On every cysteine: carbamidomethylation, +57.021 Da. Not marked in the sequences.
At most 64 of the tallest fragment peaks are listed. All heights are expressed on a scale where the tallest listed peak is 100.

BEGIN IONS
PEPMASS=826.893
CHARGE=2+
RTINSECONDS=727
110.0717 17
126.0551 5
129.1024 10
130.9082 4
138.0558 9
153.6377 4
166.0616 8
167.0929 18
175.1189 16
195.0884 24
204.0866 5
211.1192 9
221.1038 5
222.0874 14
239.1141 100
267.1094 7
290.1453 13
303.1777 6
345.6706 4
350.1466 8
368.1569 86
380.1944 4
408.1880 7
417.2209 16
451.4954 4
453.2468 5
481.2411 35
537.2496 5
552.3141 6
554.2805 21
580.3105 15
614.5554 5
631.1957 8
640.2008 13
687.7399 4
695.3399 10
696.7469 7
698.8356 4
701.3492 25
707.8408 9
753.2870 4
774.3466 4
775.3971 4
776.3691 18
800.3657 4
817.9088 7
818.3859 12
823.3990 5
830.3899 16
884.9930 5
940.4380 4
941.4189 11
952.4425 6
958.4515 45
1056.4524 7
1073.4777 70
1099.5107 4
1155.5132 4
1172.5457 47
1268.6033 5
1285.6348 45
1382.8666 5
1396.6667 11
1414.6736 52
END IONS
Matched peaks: 110.0717 imm(H) | 175.1189 y1 | 211.1192 a2 | 221.1038 b2-H2O | 239.1141 b2 | 267.1094 int. HE | 303.1777 y2 | 350.1466 b3-H2O | 368.1569 b3 | 380.1944 int. HEL | 417.2209 y3 | 453.2468 a4 | 481.2411 b4 | 552.3141 a5 | 554.2805 y4 | 580.3105 b5 | 695.3399 b6 | 698.8356 y11-H2O++ | 701.3492 y5 | 707.8408 y11++ | 776.3691 y12++ | 818.3859 precursor-NH3++ | 823.3990 b7 | 830.3899 y6 | 940.4380 y7-H2O | 941.4189 y7-NH3 | 952.4425 b8 | 958.4515 y7 | 1056.4524 y8-NH3 | 1073.4777 y8 | 1099.5107 b9 | 1155.5132 y9-NH3 | 1172.5457 y9 | 1268.6033 y10-NH3 | 1285.6348 y10 | 1396.6667 y11-H2O | 1414.6736 y11
Best candidate: THELVDQEFHNQR (high, 99%)
Modifications: none; Elemental formula: C70H105N23O24; Matched intensity: 79%; Source protein: Glycogen phosphorylase (GPH1, P06738); Observed mass: 1651.771 Da

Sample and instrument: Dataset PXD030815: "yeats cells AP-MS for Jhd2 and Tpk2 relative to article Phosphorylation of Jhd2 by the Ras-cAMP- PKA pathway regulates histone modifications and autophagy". Sample: Saccharomyces cerevisiae. Protease: trypsin. Fragmentation was carried out by HCD, with Q Exactive HF as the instrument.